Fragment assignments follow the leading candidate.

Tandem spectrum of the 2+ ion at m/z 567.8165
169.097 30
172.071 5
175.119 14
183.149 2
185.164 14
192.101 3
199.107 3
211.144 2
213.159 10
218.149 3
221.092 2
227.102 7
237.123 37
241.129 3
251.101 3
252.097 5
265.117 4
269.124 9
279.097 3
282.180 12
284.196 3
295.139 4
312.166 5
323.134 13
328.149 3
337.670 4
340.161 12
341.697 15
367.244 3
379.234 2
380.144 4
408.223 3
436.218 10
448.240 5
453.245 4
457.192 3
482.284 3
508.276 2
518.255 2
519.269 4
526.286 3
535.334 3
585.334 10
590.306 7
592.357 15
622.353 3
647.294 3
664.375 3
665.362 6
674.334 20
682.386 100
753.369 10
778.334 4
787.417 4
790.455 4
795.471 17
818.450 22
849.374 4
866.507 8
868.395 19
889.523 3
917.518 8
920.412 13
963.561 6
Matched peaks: 175.119 (y(1)); 585.334 (y(5)); 682.386 (y(6)); 341.697 (y(6)^2+); 795.471 (y(7)); 866.507 (y(8)); 963.561 (y(9)); 482.284 (y(9)^2+); 172.071 (b(2)); 269.124 (b(3)); 340.161 (b(4)); 453.245 (b(5)); 664.375 (y(6)-H2O); 665.362 (y(6)-NH3); 252.097 (b(3)-NH3); 323.134 (b(4)-NH3); 436.218 (b(5)-NH3); 241.129 (a(3)); 312.166 (a(4)); 169.097 (internal PA); 183.149 (internal LP-CO); 211.144 (internal LP); 282.180 (internal PAL); 379.234 (internal PALP); 508.276 (internal PPLAE)
Hits:
1. GNPALPPLAER	0.99
Modifications: none
Elemental formula: C50H83N15O15
Theoretical neutral mass: 1133.6193 Da
Precursor mass error: -0.8 ppm
Explained intensity: 53%
Bonds covered: 6 of 10
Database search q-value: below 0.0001
Taxon: Ruegeria pomeroyi
Precursor neutral mass: 1133.618 Da
Residues the ladder does not order: G1-N2, P7-E10

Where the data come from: Organisms in this study: Alteromonas macleodii and Ruegeria pomeroyi DSS-3. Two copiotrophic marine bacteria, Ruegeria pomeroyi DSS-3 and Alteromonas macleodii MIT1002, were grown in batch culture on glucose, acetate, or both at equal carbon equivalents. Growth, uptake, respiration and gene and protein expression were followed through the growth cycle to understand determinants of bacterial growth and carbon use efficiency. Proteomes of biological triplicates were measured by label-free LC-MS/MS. Conditions of this sample: strain: DSS-3; material: cells; medium: acetate. The proteins underwent trypsin digestion. Mass spectrometer: Orbitrap Fusion.